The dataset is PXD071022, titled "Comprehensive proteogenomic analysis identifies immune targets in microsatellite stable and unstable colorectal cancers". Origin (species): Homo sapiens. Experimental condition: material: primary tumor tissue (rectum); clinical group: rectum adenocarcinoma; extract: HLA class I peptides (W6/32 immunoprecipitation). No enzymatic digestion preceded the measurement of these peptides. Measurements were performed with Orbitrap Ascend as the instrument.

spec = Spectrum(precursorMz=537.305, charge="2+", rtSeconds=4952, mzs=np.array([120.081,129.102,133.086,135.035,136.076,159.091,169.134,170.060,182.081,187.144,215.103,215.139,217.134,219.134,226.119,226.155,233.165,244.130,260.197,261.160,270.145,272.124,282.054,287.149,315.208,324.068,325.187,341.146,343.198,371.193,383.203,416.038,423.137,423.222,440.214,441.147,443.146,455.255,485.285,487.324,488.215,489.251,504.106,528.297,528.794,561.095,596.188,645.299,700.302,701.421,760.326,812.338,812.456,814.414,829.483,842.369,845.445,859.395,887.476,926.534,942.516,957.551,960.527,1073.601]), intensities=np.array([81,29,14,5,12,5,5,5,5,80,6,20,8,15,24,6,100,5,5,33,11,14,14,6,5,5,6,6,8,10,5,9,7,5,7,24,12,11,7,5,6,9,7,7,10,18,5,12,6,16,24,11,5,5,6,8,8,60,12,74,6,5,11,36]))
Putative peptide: FPQDVINKL (confidence 99%)
PTMs: none
Monoisotopic mass: 1072.5917 Da
Share of listed intensity explained: 29%
Cleavages seen: 7 of 8
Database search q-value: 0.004
Stretches of unproven order: I6-N7
Labelled peaks: 120.081 is imm(F), 217.134 is a2+, 260.197 is y2+, 341.146 is PQD internal, 440.214 is PQDV internal, 455.255 is y8-NH3++, 487.324 is y4+, 488.215 is b4+, 528.297 is p-H2O++, 528.794 is p-NH3++, 701.421 is y6+, 812.456 is y7-NH3+, 814.414 is b7+, 829.483 is y7+, 926.534 is y8+, 942.516 is b8+, 1073.601 is p+